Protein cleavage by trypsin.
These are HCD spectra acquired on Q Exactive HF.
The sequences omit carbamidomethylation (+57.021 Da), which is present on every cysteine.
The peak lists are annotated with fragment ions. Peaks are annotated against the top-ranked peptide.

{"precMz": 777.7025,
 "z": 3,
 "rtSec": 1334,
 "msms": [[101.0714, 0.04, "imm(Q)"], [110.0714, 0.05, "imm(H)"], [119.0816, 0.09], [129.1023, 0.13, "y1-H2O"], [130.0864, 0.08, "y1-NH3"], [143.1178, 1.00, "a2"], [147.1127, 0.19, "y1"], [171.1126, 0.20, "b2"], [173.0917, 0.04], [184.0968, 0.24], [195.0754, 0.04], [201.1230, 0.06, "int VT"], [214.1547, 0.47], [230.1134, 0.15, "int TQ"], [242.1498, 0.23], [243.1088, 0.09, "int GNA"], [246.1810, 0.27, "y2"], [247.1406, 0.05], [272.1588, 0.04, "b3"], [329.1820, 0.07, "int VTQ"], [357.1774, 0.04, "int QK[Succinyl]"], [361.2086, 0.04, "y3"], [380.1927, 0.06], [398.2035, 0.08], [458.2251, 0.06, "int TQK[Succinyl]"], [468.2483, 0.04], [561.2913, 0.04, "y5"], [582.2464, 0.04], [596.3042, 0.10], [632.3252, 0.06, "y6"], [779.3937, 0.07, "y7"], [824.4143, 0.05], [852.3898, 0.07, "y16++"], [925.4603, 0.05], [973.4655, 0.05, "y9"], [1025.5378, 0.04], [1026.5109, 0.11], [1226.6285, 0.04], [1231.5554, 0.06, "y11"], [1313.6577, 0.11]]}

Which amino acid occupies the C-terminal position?
Lysine, written K.

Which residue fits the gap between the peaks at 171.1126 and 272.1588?
For a gap of 101.0462, the match is threonine (T), with residue mass 101.0477.

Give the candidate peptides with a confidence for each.
AVTQK[Succinyl]GNAMVEEGHFAAEDVK
Est. probability: 0.99